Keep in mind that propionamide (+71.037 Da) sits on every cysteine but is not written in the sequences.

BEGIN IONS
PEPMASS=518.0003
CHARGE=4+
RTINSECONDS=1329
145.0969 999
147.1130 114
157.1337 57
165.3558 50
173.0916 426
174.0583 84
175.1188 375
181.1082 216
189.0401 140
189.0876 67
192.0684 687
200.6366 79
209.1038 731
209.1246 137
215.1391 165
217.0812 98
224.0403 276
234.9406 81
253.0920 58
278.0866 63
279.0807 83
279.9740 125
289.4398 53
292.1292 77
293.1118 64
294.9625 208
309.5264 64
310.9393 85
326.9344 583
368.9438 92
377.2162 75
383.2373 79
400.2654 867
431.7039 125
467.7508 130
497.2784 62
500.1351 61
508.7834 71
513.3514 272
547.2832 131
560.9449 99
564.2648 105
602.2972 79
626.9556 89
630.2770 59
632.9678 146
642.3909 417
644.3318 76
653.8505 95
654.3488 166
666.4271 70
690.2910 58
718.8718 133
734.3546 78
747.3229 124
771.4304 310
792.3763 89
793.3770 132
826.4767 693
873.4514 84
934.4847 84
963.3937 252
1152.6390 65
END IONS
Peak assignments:
y1: 175.1188
y3: 400.2654
y3^2: 200.6366
y4: 513.3514
y5: 642.3909
y6: 771.4304
y7: 934.4847
y7^2: 467.7508
y14^3: 560.9449
y16^3: 632.9678
b2: 173.0916
b8^2: 431.7039
y3-NH3: 383.2373
y6-H2O^2: 377.2162
a2: 145.0969
Peptide call: TASETRSEGSEYEEIPKR, high, 99%
Mods: none
Precursor mass error: +0.6 ppm
Matched intensity: 38%
Bond coverage: 9 of 17
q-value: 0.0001
Protein match: Protein PRRC2A (Prrc2a, Q7TSC1)
Position in protein: 1081-1098
Species: Mus musculus
Neutral mass: 2067.972 Da
Order not shown by the fragments: T1-A2, S3-E4, T5-E8, G9-E11, P16-K17

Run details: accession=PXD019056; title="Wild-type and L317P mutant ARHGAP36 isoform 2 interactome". Sample from Mus musculus. Recorded for this sample: strain: NIH-3T3; material: fibroblast cells; treatment: retroviral transduction of ARHGAP36-LAP; time: 24 hours after transduction; medium: DMEM with 10% calf serum; extract: LAP tandem affinity purification (anti-GFP and S-protein beads), on-bead digest. The digesting enzyme was trypsin.